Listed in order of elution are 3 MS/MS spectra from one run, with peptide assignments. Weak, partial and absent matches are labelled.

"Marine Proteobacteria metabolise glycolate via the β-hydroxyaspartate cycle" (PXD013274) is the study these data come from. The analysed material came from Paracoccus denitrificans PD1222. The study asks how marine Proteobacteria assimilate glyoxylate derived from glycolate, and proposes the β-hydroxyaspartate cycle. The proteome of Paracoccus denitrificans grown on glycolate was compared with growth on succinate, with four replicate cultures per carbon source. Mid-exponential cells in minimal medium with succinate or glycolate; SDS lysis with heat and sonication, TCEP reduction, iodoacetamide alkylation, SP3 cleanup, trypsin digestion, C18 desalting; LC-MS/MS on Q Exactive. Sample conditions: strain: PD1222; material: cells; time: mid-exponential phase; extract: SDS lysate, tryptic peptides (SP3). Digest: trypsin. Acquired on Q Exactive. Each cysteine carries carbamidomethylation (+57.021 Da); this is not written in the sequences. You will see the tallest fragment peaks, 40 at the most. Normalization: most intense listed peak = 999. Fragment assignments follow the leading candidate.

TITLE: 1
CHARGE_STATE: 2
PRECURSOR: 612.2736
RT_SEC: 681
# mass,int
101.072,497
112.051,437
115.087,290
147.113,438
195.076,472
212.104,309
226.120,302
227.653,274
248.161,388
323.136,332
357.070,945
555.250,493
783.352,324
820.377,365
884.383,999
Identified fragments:
147.113 y1+
248.161 y2+
783.352 y6+
884.383 y7+
555.250 y9++
212.104 b2+
195.076 b2-NH3+
323.136 b3-NH3+
226.120 int. PQ
101.072 Imm-Q
Candidates: {"NPQTQEM[+15.9949]MTK": "more likely than not", "NPQTQEMM[+15.9949]TK": "less likely"}
Too few site-determining ions to place the modification firmly.
Protein's organism: Paracoccus denitrificans

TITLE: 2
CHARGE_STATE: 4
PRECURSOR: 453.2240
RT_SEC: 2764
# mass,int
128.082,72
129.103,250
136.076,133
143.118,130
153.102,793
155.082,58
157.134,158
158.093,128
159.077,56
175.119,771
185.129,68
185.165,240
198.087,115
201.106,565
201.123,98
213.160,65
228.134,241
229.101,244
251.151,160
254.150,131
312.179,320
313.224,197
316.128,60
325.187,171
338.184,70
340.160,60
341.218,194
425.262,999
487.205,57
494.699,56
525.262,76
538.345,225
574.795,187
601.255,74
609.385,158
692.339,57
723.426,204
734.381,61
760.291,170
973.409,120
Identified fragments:
175.119 y1+
312.179 y2+
425.262 y3+
538.345 y4+
609.385 y5+
723.426 y6+
229.101 b2+
494.699 b8++
601.255 b10++
158.093 y1-NH3+
201.106 a2+
157.134 int. AI-CO
185.129 int. AI
251.151 int. LH
760.291 int. PM[+15.9949]RDDE
Candidates: {"PMPM[+15.9949]RDDEVNAILHR": "highly likely"}
Formula: C75H124N24O24S2; Calculated mass: 1808.8662 Da; Precursor mass error: +0.4 ppm; Protein's organism: Paracoccus denitrificans

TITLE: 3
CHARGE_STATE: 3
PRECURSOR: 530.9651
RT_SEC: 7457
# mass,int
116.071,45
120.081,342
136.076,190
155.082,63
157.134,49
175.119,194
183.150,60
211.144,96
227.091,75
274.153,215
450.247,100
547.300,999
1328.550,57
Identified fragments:
175.119 y1+
450.247 y4+
547.300 y5+
274.153 y5++
155.082 int. PG
183.150 int. PL-CO
211.144 int. PL
120.081 Imm-F
Candidates: {"FAFNAVAPLLPGFAR": "about even"}